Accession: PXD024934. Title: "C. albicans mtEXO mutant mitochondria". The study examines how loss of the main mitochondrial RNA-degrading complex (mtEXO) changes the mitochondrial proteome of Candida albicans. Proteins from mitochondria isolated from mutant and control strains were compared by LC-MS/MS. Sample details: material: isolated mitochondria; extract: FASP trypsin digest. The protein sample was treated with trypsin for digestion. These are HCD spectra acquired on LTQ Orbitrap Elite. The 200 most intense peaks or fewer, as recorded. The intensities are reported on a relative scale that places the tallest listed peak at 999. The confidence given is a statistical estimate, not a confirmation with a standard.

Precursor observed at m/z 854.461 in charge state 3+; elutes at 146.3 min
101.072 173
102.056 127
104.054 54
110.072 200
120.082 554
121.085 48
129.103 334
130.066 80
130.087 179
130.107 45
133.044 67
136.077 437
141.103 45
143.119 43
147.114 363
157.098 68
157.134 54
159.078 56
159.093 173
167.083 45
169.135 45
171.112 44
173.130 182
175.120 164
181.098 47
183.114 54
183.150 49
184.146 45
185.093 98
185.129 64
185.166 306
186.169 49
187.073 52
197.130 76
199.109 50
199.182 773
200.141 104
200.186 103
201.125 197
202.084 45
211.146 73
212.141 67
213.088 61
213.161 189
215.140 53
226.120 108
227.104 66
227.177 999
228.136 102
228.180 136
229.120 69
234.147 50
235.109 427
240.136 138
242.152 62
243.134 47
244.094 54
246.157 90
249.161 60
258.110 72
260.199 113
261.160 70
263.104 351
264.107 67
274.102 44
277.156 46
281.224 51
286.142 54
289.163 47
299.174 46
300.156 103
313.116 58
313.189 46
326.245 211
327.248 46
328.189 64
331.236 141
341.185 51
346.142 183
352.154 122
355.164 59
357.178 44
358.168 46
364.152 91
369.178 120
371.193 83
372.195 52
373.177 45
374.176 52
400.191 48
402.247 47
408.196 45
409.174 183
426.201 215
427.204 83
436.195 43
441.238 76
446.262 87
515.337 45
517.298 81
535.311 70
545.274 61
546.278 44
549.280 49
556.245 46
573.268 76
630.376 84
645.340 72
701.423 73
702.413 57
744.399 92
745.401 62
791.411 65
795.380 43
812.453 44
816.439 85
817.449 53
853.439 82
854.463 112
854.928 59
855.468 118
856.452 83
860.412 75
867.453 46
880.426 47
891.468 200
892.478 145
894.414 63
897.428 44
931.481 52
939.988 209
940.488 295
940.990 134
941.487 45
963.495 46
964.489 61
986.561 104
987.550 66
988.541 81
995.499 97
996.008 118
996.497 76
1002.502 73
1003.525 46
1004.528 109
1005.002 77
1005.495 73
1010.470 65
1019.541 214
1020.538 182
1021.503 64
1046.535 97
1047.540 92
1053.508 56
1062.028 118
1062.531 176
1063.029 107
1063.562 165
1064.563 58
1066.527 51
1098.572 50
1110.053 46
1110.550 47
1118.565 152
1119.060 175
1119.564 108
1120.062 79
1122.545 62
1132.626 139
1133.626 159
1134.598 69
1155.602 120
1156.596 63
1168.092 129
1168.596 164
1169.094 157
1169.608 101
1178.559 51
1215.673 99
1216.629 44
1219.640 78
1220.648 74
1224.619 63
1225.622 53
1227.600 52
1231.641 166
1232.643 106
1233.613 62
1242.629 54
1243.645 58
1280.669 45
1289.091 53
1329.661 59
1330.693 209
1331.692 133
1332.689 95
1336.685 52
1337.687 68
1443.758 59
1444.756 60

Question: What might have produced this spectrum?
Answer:
#1 ILVLDEPSNHLDTQGLDALADALK | 0.99

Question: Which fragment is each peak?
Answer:
101.07 imm Q
102.06 imm E
110.07 imm H
129.10 y1-18
130.09 y1-17
130.11 y1-18 M+1
147.11 y1
199.18 a2
200.19 a2 M+1
227.18 b2
228.18 b2 M+1
258.11 int(ADA)
260.20 y2
286.14 int(GLD)
299.17 int(QGL)
300.16 int(LDA)
326.25 b3
327.25 b3 M+1
328.19 int(VLD)
331.24 y3
357.18 int(GLDA)
371.19 int(DALA)
436.20 int(PSNH)
446.26 y4
517.30 y5
549.28 int(PSNHL)
630.38 y6
701.42 y7
816.44 y8
817.45 y8 M+1
854.46 p^3
891.47 y17^2
931.48 y18-17^2
939.99 y18^2
940.49 y18^2 M+1
940.99 y18^2 M+2
941.49 y18^2 M+3
964.49 b9-17
986.56 y10
995.50 y19-18^2
996.01 y19-18^2 M+1
1004.53 y19^2
1053.51 y20-17^2
1062.03 y20^2
1062.53 y20^2 M+1
1063.03 y20^2 M+2
1110.05 y21-17^2
1110.55 y21-17^2 M+1
1118.57 b10
1119.56 b10 M+1
1168.09 y22^2
1168.60 y22^2 M+1
1169.09 y22^2 M+2
1215.67 y12
1224.62 y23^2
1329.66 b12-17
1330.69 y13
1331.69 y13 M+1
1332.69 y13 M+2
1443.76 y14
1444.76 y14 M+1

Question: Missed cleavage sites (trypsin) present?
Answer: No.

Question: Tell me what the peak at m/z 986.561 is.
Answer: m/z 986.561 corresponds to y10, i.e. the last 10 residues (GLDALADALK), charge 1+.

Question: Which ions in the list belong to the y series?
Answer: y1, y2, y3, y4, y5, y6, y7, y8, y10, y12, y13, y14, y17, y18, y19, y20, y22 and y23.

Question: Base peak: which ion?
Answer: Ion b2 is the peak at m/z 227.177: the first 2 residues (IL), charge 1+.